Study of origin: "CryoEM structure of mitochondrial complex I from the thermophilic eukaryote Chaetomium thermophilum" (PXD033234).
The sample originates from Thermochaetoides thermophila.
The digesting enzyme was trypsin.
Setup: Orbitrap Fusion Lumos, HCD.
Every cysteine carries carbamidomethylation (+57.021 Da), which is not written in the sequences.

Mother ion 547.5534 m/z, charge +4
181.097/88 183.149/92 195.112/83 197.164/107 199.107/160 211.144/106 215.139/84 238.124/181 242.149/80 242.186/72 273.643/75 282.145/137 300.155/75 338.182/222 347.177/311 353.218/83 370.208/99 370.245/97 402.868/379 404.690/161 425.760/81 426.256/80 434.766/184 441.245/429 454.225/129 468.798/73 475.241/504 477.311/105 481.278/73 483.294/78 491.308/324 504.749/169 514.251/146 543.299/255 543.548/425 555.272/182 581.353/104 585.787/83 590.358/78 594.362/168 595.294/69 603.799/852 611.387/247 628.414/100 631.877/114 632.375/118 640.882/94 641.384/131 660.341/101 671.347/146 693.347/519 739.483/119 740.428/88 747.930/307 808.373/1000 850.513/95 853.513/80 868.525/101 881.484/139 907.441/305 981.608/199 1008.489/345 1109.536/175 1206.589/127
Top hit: KLQQLKELPTTVDFAHYR (prob. 99%)
Precursor mass error: -0.1 ppm
Share of listed intensity explained: 87%
Backbone bonds with an ion: 14 of 17
From protein: ATP synthase subunit d, mitochondrial (CTHT_0014470, G0S1Q8)
Taxon: Chaetomium thermophilum
Measured neutral mass: 2186.184 Da
Residues the ladder does not order: K1-L2, Q4-L5, Y17-R18
Identified fragments: {"y6": 808.373, "y10++": 603.799, "y5": 693.347, "y3": 475.241, "precursor-NH3++++ M+1": 543.548, "y10+++": 402.868, "y8": 1008.489, "b8++": 491.308, "y5++": 347.177, "b13++": 747.930, "y7": 907.441, "precursor-NH3++++": 543.299, "b5": 611.387, "y2": 338.182, "b8": 981.608, "b7++": 434.766, "y9++": 555.272, "y3++": 238.124, "y9": 1109.536, "y8++": 504.749, "b5-NH3": 594.362, "y6++": 404.690, "int. PT": 199.107, "int. PTTVD": 514.251, "int. PTT-H2O": 282.145, "b11++ M+1": 641.384, "y7++": 454.225, "y10": 1206.589, "b6": 739.483, "b11-NH3++": 632.375, "b11-H2O++": 631.877, "int. LP": 211.144, "b10-H2O++": 581.353, "b7": 868.525, "y11++": 660.341, "int. LQQ": 370.208, "b3": 370.245, "b7-H2O": 850.513, "b11++": 640.882, "int. LP-CO": 183.149, "int. PT-H2O": 181.097, "b3-NH3": 353.218, "b7-H2O++": 425.760, "int. LQ": 242.149, "b7-NH3++": 426.256, "int. LQQL": 483.294, "b10++": 590.358, "y4++": 273.643, "int. PTT": 300.155, "b4-NH3": 481.278, "b2": 242.186}